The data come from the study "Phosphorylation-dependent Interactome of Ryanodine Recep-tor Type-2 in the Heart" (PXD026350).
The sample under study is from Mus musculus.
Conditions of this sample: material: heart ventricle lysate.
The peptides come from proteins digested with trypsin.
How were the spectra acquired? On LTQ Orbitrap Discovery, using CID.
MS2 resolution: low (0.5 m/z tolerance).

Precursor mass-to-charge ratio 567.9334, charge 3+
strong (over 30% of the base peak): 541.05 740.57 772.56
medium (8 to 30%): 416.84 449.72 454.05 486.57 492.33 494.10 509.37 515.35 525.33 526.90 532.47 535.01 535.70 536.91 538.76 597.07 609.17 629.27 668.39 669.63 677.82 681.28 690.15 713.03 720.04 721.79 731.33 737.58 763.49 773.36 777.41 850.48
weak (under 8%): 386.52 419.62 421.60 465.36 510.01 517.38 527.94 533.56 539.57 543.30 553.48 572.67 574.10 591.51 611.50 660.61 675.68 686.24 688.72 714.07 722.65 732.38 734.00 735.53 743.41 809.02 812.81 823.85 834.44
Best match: SATADREFSKEDM[Oxidation]AK (prob. 99%)
Modifications: oxidation on M13
Precursor error: +6.3 ppm
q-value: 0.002
Protein match: 4'-phosphopantetheine phosphatase (Pank4, Q80YV4)
Organism: Mus musculus
Precursor neutral mass: 1700.778 Da
Annotated peaks: 486.57 = y8(2+); 609.17 = y5; 721.79 = y12(2+); 731.33 = b7; 732.38 = b7 isotope; 772.56 = y13(2+)